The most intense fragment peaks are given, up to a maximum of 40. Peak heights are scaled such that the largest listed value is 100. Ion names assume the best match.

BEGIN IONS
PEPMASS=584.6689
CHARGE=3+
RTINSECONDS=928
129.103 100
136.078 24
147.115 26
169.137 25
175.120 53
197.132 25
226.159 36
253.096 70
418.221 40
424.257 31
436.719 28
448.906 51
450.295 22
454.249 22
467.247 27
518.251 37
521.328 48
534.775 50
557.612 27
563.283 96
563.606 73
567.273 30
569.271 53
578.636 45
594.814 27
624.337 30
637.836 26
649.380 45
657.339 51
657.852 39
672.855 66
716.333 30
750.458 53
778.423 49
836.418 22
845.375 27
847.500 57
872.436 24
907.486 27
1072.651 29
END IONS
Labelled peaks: y1+ +R = 175.120 | y7+ = 847.500 | y7++ = 424.257 | y9+ +PK = 1072.651 | y13++ = 750.458 | b2+ +DH = 253.096
Sequences that fit:
- DHSVQLPKPVHKPNR: very likely, 90%
Molecular formula: C77H126N26O21 | Monoisotopic mass: 1750.9591 Da | Error: +14.7 ppm | From protein: Bromodomain adjacent to zinc finger domain protein 1A (BAZ1A, Q9NRL2) | Organism: Homo sapiens | Precursor neutral mass: 1750.985 Da

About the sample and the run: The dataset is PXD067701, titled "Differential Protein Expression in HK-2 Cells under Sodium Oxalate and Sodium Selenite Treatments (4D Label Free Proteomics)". Species of origin: Homo sapiens. Recorded for this sample: strain: HK-2; material: cells. Proteins were proteolysed with trypsin. Fragmentation: HCD; instrument: Q Exactive.